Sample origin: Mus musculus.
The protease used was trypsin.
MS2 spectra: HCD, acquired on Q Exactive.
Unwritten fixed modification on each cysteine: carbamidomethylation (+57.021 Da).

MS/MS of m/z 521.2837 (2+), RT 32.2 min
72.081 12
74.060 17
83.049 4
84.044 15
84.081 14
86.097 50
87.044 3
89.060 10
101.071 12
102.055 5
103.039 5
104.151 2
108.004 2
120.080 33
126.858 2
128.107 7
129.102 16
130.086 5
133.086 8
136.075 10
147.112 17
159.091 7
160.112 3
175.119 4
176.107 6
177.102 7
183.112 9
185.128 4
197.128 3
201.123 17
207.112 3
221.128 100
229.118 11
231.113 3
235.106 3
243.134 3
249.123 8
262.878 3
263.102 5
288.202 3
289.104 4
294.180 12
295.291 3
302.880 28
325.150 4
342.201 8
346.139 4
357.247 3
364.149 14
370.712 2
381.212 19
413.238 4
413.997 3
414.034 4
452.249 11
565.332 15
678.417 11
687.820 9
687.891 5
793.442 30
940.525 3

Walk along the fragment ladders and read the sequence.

The neutral mass is 1040.553 Da for the 2+ precursor at m/z 521.2837.

Series: y; read from: C-terminus; start: water plus a proton (19.018):
y1 147.112: +128.094 = K
y2 294.180: +147.068 = F
y3 381.212: +87.032 = S
y4 452.249: +71.037 = A
y5 565.332: +113.083 = L/I
y6 678.417: +113.085 = L/I
y7 793.442: +115.025 = D
Spacing between the final y ion and MH+: 248.12 = perhaps F + T (order unknown)

The b series goes from the N-terminus, and its starting value is a proton (1.007):
b2 249.123: +248.116 = perhaps F + T (order unknown)
b3 364.149: +115.026 = D

These singly charged ions give only part of the sequence: [gap 248.116]DLLASFK. L = Leu or Ile.

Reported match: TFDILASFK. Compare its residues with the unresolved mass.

248.116: TF, 248.116 by calculation
The peptide's calculated mass is 1040.554 Da.

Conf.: firm, 99%
Assigned peaks:
147.11 y1
294.18 y2
381.21 y3
452.25 y4
565.33 y5
678.42 y6
793.44 y7
249.12 b2
364.15 b3
129.10 y1-H2O
130.09 y1-NH3
231.11 b2-H2O
346.14 b3-H2O
74.06 a1
221.13 a2
185.13 internal LA
201.12 internal DI-CO
207.11 internal SF-CO
229.12 internal DI
235.11 internal SF
263.10 internal FD
342.20 internal DIL
413.24 internal DILA
84.08 immonium K-NH3
86.10 immonium L/I
120.08 immonium F